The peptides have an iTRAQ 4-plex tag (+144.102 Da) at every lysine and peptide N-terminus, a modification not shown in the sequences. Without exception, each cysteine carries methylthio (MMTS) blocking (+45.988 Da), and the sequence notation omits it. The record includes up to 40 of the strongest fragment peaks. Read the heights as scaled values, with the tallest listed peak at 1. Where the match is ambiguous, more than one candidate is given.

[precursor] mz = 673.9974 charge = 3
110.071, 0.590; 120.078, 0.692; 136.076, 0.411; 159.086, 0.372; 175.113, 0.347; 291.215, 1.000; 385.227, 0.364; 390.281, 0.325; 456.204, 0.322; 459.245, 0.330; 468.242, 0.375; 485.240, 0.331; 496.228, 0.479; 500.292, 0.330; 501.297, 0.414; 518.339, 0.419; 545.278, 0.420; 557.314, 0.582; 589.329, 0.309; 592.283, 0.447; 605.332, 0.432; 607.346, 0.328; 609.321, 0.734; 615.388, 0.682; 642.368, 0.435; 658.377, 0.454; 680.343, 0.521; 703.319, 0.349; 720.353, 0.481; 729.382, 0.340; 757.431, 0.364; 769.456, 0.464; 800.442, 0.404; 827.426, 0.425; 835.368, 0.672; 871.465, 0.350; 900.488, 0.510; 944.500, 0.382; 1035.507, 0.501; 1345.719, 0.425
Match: YGMIAFASSLDQGGTMAR (90%)
Precursor error: +1.4 ppm | Matched intensity: 34% | Cleavages seen: 8 of 17 | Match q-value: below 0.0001 | Protein match: Glutamyl-tRNA(Gln) amidotransferase subunit A (gatA, A0A2W1K098) | Residues: 200-217 | Neutral mass: 2018.970 Da
Explained peaks:
110.071, 0.590 unassigned; 120.078, 0.692 Imm-F; 136.076, 0.411 Imm-Y; 159.086, 0.372 unassigned; 175.113, 0.347 unassigned; 291.215, 1.000 unassigned; 385.227, 0.364 unassigned; 390.281, 0.325 unassigned; 456.204, 0.322 unassigned; 459.245, 0.330 unassigned; 468.242, 0.375 a3; 485.240, 0.331 unassigned; 496.228, 0.479 b3; 500.292, 0.330 unassigned; 501.297, 0.414 unassigned; 518.339, 0.419 unassigned; 545.278, 0.420 unassigned; 557.314, 0.582 unassigned; 589.329, 0.309 unassigned; 592.283, 0.447 y6; 605.332, 0.432 unassigned; 607.346, 0.328 unassigned; 609.321, 0.734 b4; 615.388, 0.682 unassigned; 642.368, 0.435 unassigned; 658.377, 0.454 unassigned; 680.343, 0.521 b5; 703.319, 0.349 y7-NH3; 720.353, 0.481 y7; 729.382, 0.340 unassigned; 757.431, 0.364 unassigned; 769.456, 0.464 unassigned; 800.442, 0.404 unassigned; 827.426, 0.425 b6; 835.368, 0.672 y8; 871.465, 0.350 unassigned; 900.488, 0.510 unassigned; 944.500, 0.382 unassigned; 1035.507, 0.501 y10; 1345.719, 0.425 unassigned

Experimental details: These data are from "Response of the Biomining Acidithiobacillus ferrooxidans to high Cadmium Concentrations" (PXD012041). The sample material stems from Acidithiobacillus ferrooxidans ATCC 53993. The study asks how the biomining acidophile Acidithiobacillus ferrooxidans ATCC 53993 copes with high cadmium concentrations. Cells grown without cadmium, cells adapted to 100 mM CdSO4 and cells given a 60 min shock in 75 mM CdSO4 were compared by iTRAQ 4-plex quantitative proteomics. The three labelled samples were pooled into one mix, which was injected three times as technical replicates. Recorded for this sample: strain: ATCC 53993; material: cells; itraq mix: control (114), adapted to 100 mM CdSO4 (115), 60 min shock in 75 mM CdSO4 (116). Proteolytic enzyme: trypsin. Instrument of acquisition: TripleTOF 5600.